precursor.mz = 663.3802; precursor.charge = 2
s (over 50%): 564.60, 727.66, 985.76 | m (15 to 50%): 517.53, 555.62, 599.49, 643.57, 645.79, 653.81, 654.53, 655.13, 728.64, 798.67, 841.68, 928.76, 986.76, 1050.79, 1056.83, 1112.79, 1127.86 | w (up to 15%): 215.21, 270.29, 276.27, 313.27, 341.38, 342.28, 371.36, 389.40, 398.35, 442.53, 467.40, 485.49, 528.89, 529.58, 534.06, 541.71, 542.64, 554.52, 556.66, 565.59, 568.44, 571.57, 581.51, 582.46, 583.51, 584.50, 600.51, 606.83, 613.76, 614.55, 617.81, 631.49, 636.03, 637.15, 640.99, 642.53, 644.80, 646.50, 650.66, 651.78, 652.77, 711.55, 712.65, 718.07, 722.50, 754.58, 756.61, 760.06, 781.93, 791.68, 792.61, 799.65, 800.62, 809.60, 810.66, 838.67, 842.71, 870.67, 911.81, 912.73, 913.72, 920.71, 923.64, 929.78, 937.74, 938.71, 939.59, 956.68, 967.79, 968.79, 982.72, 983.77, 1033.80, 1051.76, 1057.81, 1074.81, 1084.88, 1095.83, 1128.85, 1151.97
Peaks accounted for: 270.29 b3; 276.27 y2; 341.38 b4; 389.40 y3; 398.35 b5; 467.40 b6-H2O; 485.49 b6; 517.53 y4; 555.62 y11-H2O++; 564.60 y11++; 581.51 b7-H2O; 582.46 b7-NH3; 599.49 b7; 600.51 b7 isotope; 654.53 p-H2O++; 727.66 y6; 728.64 y6 isotope; 791.68 b9-H2O; 809.60 b9; 810.66 b9 isotope; 841.68 y7; 842.71 y7 isotope; 920.71 b10-NH3; 928.76 y8; 929.78 y8 isotope; 937.74 b10; 938.71 b10 isotope; 967.79 y9-H2O; 985.76 y9; 986.76 y9 isotope; 1033.80 b11-NH3; 1050.79 b11; 1051.76 b11 isotope; 1056.83 y10; 1057.81 y10 isotope; 1127.86 y11; 1128.85 y11 isotope; 1151.97 b12
Sequences that fit:
1. VVAAGSNPIQITR, 0.99
Mods: none; Error: -0.3 ppm; Intensity explained: 59%; Bond coverage: 10 of 12; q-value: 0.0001; Precursor neutral mass: 1324.746 Da

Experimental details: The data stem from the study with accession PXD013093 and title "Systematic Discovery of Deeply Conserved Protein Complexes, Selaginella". Taxonomy: Selaginella moellendorffii. Experimental condition: run type: fraction series; material: green tissue; extract: native protein extract, size exclusion chromatography; fraction: SEC fraction 20. Protease: trypsin. The instrument was Orbitrap Fusion Lumos. The fragment scans are low resolution (about ±0.5 m/z).